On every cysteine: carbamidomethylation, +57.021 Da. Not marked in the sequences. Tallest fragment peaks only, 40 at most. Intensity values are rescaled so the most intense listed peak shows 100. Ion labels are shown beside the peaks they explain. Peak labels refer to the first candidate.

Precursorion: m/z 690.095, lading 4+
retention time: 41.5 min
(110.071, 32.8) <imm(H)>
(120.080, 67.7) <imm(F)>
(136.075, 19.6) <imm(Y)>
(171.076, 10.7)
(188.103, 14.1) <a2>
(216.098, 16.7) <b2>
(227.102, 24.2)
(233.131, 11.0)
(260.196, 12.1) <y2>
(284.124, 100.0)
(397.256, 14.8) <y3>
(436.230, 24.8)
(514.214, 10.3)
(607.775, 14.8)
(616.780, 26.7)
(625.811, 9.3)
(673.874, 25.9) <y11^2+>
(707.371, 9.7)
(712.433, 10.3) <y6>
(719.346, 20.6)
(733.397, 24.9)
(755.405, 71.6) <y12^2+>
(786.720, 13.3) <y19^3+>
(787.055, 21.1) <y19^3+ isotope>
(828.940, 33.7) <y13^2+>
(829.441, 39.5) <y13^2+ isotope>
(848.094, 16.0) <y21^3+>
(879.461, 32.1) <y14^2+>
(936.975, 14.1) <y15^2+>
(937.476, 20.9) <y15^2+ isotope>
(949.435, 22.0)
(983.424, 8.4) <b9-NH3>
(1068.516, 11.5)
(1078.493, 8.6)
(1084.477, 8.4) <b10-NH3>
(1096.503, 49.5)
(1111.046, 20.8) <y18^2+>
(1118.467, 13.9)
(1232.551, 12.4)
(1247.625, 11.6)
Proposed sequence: NTALHSNFDTFYSDRYLTTLHLK
Confidence: secure, 99%
Mods: none
Calculated monoisotopic mass: 2756.3558 Da
Bonds covered: 11 of 22

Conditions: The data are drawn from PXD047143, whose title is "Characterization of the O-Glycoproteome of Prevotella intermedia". Origin (species): Prevotella intermedia ATCC 25611 = DSM 20706. The sample: strain: ATCC 25611. Enzyme: trypsin. Data acquired on Orbitrap Fusion Lumos.